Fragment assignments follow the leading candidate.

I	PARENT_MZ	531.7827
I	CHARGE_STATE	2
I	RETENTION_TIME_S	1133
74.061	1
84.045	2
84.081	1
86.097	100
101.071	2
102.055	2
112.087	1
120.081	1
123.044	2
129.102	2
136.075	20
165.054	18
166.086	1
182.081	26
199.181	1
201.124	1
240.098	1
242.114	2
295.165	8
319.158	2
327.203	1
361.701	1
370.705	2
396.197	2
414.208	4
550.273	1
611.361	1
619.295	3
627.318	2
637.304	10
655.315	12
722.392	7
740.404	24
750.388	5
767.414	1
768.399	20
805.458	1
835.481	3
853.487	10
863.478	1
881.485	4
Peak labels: 84.05: imm. E-H2O, 86.10: imm. L/I, 101.07: imm. Q, 102.06: a(1), 112.09: imm. R-NH3, 136.08: imm. Y, 182.08: y(1), 201.12: internal-SI, 240.10: b(2)-H2O, 242.11: internal-PGS, 295.17: y(2), 319.16: b(6)-H2O++, 396.20: b(3)-H2O, 414.21: b(3), 550.27: b(5)-H2O, 627.32: a(6), 637.30: b(6)-H2O, 655.32: b(6), 740.40: a(7), 750.39: b(7)-H2O, 768.40: b(7), 805.46: y(7), 853.49: a(8), 863.48: b(8)-H2O, 881.49: b(8)
Suggested sequence: EQRPGSILY, 99%
Molecular formula: C47H75N13O15
Precursor error: +0.3 ppm
Bond coverage: 5 of 8
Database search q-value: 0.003
Order taken from the database: E1-Q2, P4-S6

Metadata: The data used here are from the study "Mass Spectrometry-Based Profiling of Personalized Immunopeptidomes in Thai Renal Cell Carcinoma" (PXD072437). organism=Homo sapiens. Recorded for this sample: material: kidney tumour tissue; clinical group: renal cell carcinoma; extract: HLA class I immunopeptides (W6/32 immunoprecipitation); fraction: 2. Digestion protocol: none (no protease). The experiment used Q Exactive HF as its mass spectrometer.